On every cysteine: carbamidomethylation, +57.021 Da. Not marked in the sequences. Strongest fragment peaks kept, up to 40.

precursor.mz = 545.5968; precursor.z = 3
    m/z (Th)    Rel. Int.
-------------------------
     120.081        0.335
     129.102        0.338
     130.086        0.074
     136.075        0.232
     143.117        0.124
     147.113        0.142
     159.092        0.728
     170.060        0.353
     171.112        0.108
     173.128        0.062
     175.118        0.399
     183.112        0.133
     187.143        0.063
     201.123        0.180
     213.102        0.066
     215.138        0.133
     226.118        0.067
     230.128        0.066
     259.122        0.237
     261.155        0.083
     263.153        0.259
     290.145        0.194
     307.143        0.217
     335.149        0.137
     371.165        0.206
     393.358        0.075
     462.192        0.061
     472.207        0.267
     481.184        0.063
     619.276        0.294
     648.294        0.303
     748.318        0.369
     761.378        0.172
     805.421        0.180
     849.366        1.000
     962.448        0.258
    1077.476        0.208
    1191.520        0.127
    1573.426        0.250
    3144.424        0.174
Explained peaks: 175.118 y1, 290.145 y2, 462.192 y4, 648.294 y6, 761.378 y7, 136.075 Imm-Y
Match: YSPQGNNIISVGDDR
Conf.: good, 90%
Mods: none; Precursor error: -0.6 ppm; Share of listed intensity explained: 16%; Cleavages seen: 5 of 14; Order taken from the database: Y1-I8, S10-V11, G12-D13
Probably mixed in: WANANDITEFHCR (3+), giving 335.149 y2, 472.207 y3, 619.276 y4, 748.318 y5, 849.366 y6, 962.448 y7, 1077.476 y8, 1191.520 y9

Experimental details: Sample: Schistosoma mansoni. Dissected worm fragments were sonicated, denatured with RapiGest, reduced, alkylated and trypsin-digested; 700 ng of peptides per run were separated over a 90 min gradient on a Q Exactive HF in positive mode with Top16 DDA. Recorded for this sample: material: esophageal fragment of adult worm; time: adult, 45 days after mouse infection. Digest: trypsin. Measured on Q Exactive HF.